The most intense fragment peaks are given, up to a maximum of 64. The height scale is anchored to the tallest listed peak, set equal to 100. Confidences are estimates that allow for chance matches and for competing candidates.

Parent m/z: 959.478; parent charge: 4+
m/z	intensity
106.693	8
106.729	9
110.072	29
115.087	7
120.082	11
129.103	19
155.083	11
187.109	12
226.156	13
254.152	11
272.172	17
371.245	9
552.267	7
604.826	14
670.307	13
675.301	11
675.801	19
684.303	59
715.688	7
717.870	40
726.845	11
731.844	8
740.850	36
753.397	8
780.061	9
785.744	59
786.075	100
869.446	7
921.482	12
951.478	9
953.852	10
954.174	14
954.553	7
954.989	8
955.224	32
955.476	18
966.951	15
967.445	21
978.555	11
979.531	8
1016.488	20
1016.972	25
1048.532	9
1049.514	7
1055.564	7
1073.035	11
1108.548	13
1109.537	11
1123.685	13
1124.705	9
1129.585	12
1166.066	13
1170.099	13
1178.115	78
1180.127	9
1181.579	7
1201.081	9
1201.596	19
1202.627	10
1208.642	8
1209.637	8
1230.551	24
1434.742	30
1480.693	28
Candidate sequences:
- NVW(+15.99)REDEVGEHLPPEEVLANAPETEGQFFKVPR (0.35)
Precursor neutral mass: 3833.883 Da
Fragment ions:
y2	272.172
y3	371.245
y8	978.555
y10	1208.642
y10 2+	604.826
y12	1434.742
y12 2+	717.870
y13 2+	753.397
y20 2+	1129.585
y21 2+	1178.115
y21 3+	785.744
b10	1230.551
b11 2+	684.303
b12	1480.693
b12 2+	740.850
b16 2+	966.951
b17 2+	1016.488
b18 2+	1073.035
b18 3+	715.688
b19 2+	1108.548
b21 2+	1201.081
b11-H2O 2+	675.301
b11-NH3 2+	675.801
b12-H2O 2+	731.844
parent-H2O 4+	954.989
parent-NH3 4+	955.224
internal PPEEV	552.267
imm. H	110.072
imm. F	120.082
y21 3+ M+1	786.075
parent-NH3 4+ M+1	955.476
b16 2+ M+1	967.445
y10 M+1	1209.637

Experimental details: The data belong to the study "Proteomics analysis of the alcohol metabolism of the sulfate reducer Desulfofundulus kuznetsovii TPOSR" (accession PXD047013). The biological source of the sample is Desulfofundulus sp. TPOSR. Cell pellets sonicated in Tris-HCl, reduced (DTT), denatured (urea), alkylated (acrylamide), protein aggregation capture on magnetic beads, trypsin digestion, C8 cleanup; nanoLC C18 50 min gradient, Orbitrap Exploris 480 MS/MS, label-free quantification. Conditions of this sample: strain: TPOSR (DSM 110707); genome: GCF_011393055.1; material: cells; treatment: lactate (20 mM) as electron donor; time: mid-exponential phase. Proteins were cut into peptides with trypsin. Fragment spectra were generated by HCD and measured on Orbitrap Exploris 480.